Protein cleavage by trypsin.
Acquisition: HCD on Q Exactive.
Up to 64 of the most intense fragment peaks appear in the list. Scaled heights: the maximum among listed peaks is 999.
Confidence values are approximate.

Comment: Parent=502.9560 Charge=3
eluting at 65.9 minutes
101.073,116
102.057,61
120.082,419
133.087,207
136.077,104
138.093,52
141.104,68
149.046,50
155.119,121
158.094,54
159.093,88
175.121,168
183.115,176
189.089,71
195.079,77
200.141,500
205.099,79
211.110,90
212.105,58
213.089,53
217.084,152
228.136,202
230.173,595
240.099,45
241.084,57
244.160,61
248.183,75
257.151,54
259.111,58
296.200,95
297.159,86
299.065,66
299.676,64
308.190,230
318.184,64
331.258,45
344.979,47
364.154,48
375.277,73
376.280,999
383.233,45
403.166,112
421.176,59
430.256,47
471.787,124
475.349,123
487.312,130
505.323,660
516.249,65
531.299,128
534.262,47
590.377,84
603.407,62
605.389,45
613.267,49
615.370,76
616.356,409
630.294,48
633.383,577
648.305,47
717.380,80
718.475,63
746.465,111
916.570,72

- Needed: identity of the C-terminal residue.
  Lysine [K].

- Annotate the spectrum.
  y1 (376.280), y2 (505.323), y3 (633.383), y4 (746.465), y6 (916.570), b2 (228.136), b6 (648.305), y2-H2O (487.312), y2-H2O(2+) (244.160), y3-H2O (615.370), y3-NH3 (616.356), y3-H2O(2+) (308.190), b2-NH3 (211.110), b3-H2O (297.159), b6-H2O (630.294), a2 (200.141), internal-SE-CO (189.089), internal-FG (205.099), internal-SE (217.084), internal-FGL (318.184), internal-SEF (364.154), internal-SEFG (421.176), imm. Q (101.073), imm. E (102.057), imm. F (120.082), tag ion (230.173)

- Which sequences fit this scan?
  NLSEFGLIQEK[TMT6plex]
ID confidence: very high

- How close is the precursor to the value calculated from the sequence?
  Error +11.2 ppm vs. calculated m/z 502.9504.

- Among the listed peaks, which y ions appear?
  y1, y2, y3, y4 and y6.